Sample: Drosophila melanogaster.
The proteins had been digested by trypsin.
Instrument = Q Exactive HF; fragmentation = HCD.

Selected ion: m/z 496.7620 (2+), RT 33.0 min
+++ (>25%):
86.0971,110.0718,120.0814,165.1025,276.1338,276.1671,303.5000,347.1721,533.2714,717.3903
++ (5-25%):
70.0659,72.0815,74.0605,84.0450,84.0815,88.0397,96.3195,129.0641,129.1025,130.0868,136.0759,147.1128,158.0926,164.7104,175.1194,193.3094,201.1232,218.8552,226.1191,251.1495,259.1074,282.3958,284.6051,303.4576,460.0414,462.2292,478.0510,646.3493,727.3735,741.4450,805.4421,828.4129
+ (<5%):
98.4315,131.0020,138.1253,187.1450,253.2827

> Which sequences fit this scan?
FQALAADTR, secure

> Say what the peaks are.
74.06: imm. T; 84.05: imm. Q-NH3; 86.10: imm. L/I; 88.04: imm. D; 120.08: imm. F; 158.09: y1-NH3+; 175.12: y1+; 259.11: b2-NH3+; 276.13: b2+; 276.17: y2+; 347.17: b3+; 462.23: y4+; 533.27: y5+; 646.35: y6+; 717.39: y7+; 828.41: y8-NH3+